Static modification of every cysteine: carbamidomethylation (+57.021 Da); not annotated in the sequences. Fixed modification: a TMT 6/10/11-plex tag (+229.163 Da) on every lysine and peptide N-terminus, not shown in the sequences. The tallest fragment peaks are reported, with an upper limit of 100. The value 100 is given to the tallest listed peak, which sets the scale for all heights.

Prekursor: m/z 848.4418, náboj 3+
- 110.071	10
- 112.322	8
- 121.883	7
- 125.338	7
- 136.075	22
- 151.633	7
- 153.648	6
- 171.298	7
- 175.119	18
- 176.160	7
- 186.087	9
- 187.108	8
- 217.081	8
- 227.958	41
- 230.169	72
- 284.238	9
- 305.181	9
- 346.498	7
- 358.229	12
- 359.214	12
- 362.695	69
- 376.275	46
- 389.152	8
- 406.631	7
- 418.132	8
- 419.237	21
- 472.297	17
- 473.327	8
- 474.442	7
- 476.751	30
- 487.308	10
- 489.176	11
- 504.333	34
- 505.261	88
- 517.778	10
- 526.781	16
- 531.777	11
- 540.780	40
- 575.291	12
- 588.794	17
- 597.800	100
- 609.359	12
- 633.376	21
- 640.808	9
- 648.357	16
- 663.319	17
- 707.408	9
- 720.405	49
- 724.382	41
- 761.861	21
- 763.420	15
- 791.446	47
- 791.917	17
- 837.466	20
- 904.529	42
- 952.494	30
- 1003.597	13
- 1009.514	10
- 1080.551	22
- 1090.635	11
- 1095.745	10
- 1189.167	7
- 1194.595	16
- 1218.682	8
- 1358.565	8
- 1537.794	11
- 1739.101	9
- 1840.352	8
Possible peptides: {"ELHDLDGANMQSVLASEQK": 0.99}
Mods: only the fixed ones
Monoisotopic mass: 2542.3103 Da
Precursor mass error: -2.6 ppm
Intensity explained: 73%
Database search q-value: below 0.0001
Protein match: Exocyst complex component 1 (Sec3, Q9VVG4)
Explained peaks: 597.800 b9++ | 505.261 b7++ | 230.169 intact tag | 362.695 b4++ | 720.405 y4+ | 791.446 y5+ | 376.275 y1+ | 904.529 y6+ | 724.382 b4+ | 540.780 b8++ | 504.333 y2+ | 476.751 b6++ | 952.494 b6+ | 1080.551 b8+ | 633.376 y3+ | 761.861 b12-H2O++ | 419.237 b5++ | 837.466 b5+ | 588.794 b9-H2O++ | 472.297 b2+ | 663.319 b10++ | 1194.595 b9+ | 1003.597 y7+ | 359.214 b1+ | 609.359 b3+ | 1090.635 y8+ | 531.777 b8-H2O++ | 1009.514 b7+ | 487.308 y2-NH3+ | 110.071 imm H | 305.181 b3++ | 186.087 internal AN | 187.108 internal SV | 217.081 internal SE | 1218.682 y9+

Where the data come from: Sample source (organism): Drosophila melanogaster. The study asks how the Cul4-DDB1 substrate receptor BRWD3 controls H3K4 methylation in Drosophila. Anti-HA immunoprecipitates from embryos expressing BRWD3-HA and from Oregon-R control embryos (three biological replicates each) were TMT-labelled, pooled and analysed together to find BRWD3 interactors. Sample details: material: embryos; time: 18-24 h after egg laying; extract: anti-HA immunoprecipitation; mixed conditions: BRWD3-HA IP and Oregon-R control IP, 3 replicates each. Proteins were digested with trypsin. Note that the data were acquired on Orbitrap Fusion with HCD fragmentation.